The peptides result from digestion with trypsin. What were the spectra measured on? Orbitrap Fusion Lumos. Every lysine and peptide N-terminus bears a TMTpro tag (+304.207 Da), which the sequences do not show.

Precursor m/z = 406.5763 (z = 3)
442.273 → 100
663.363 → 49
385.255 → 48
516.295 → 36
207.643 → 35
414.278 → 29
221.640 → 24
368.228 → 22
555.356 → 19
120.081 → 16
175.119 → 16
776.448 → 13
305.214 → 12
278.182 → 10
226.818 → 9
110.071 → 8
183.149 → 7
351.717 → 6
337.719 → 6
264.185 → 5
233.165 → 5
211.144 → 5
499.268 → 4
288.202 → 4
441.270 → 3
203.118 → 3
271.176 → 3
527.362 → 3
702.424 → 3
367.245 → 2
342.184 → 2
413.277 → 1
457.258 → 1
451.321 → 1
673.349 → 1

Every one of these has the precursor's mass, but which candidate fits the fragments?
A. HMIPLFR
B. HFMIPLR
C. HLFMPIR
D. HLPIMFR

Choice C (HLFMPIR). Matched ions (b and y): 4 for A, 6 for B, 12 for C and 7 for D.

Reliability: 99%
Assigned peaks:
imm(H) 110.071
imm(F) 120.081
y1 175.119
int. PI-CO 183.149
int. PI 211.144
b1++ 221.640
y2-NH3 271.176
b2++ 278.182
y2 288.202
intact tag 305.214
int. MPI 342.184
b3++ 351.717
y3-H2O 367.245
y3-NH3 368.228
y3 385.255
a1 414.278
b1 442.273
y4-NH3 499.268
y4 516.295
a2 527.362
b2 555.356
y5 663.363
b3 702.424
y6 776.448